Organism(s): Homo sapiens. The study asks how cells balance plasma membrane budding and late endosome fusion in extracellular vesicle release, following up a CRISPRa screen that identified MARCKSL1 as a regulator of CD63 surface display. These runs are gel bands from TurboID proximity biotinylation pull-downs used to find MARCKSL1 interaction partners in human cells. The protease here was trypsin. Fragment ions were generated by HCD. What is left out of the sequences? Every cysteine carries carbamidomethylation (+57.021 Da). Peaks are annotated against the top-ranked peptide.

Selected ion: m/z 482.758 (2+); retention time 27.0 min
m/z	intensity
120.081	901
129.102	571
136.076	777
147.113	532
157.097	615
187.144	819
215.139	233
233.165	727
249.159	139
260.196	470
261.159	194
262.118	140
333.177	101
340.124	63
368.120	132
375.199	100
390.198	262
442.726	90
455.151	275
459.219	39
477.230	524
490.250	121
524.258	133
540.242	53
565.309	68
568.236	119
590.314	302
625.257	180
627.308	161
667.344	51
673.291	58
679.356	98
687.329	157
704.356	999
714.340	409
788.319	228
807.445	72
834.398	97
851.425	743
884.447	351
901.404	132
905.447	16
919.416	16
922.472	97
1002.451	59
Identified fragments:
704.356 y7
120.081 imm(F)
851.425 y8
233.165 a2
129.102 y1-H2O
147.113 y1
477.230 y5
590.314 y6
390.198 y4
261.159 b2
687.329 y7-NH3
262.118 internal FN
333.177 y3
375.199 b3
834.398 y8-NH3
459.219 y5-H2O
Best candidate: IFNLSGGEK 0.99
Mods: none; Chemical formula: C43H69N11O14; Matched intensity: 51%; Bonds covered: 7 of 8; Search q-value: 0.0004; Protein: Structural maintenance of chromosomes protein 4 (SMC4, Q9NTJ3); Organism: Homo sapiens; Precursor neutral mass: 963.501 Da; Order not shown by the fragments: G7-E8